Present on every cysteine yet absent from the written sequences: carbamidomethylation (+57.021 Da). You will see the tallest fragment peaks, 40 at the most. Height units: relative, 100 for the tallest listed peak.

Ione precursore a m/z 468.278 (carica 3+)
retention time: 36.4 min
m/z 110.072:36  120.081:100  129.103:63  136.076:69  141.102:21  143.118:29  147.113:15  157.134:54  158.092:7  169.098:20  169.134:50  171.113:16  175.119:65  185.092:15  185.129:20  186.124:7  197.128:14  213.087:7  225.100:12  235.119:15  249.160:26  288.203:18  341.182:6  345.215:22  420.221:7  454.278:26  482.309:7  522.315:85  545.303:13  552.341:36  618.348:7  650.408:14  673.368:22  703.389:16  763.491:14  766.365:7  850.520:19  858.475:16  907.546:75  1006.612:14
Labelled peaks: 522.315 is y4; 907.546 is y8; 175.119 is y1; 157.134 is a2; 169.134 is int(PV-CO); 552.341 is y10^2; 110.072 is immonium H; 454.278 is y8^2; 185.129 is b2; 850.520 is y7; 288.203 is y2; 235.119 is int(PH); 185.092 is int(DP-CO); 763.491 is y6; 1006.612 is y9; 650.408 is y5; 197.128 is int(PV); 213.087 is int(DP); 158.092 is y1-NH3; 341.182 is int(PVGS)
Peptide candidates: {"LADPVGSLKPHLR": "99%"}
Elemental formula: C63H107N19O17
Share of listed intensity explained: 54%
From protein: Transcription factor Jun (JUN, P05412)
Position in protein: 42-54
Residues the ladder does not order: L1-A2, P10-H11

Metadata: The sample was taken from Homo sapiens. Sample conditions: strain: primary human umbilical vein endothelial cells (HUVEC); material: cells; extract: nuclear protein fraction; treatment: untreated control; method: Q Exactive, data-dependent label-free. How were the ions fragmented? By HCD.